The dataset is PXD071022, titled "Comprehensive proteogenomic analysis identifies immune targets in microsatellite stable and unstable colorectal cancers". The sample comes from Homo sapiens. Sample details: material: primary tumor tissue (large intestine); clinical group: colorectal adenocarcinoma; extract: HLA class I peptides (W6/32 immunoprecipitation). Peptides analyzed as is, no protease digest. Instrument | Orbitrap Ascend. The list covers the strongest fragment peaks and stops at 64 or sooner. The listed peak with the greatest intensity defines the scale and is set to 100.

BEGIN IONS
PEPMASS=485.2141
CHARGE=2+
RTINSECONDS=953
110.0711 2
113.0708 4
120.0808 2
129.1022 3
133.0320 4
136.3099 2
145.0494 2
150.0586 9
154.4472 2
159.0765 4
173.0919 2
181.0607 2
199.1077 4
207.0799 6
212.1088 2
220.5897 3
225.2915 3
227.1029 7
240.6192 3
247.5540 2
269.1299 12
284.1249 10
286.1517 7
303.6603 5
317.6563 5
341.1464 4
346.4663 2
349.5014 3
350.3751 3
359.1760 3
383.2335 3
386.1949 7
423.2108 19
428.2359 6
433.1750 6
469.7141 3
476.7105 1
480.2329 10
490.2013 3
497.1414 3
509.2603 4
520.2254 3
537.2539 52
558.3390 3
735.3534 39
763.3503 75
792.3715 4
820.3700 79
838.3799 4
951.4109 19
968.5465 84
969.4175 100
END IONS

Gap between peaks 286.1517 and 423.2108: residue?
They sit 137.0591 apart, and that matches histidine (H) (residue mass 137.0589).

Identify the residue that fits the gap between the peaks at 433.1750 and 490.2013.
Difference 57.0263, in line with glycine (G) (residue mass 57.0215).

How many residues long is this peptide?
The peptide is 9 residues long.

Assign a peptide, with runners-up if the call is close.
REHGGPEGM
Conf.: confident, 99%

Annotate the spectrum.
H immonium = 110.0711 | y1 = 150.0586 | int. PE-CO = 199.1077 | y2 = 207.0799 | int. PE = 227.1029 | b4 2+ = 240.6192 | b5 2+ = 269.1299 | int. GPE = 284.1249 | b2 = 286.1517 | b6 2+ = 317.6563 | int. GGPE = 341.1464 | b3 = 423.2108 | y4 = 433.1750 | b4 = 480.2329 | y5 = 490.2013 | a5 = 509.2603 | b5-NH3 = 520.2254 | b5 = 537.2539 | a7 = 735.3534 | b7 = 763.3503 | a8 = 792.3715 | b8 = 820.3700 | parent = 969.4175

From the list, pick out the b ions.
b2, b3, b4, b5, b6, b7 and b8.

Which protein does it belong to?
Eukaryotic initiation factor 4A-II (EIF4A2, Q14240), residues 10 to 18.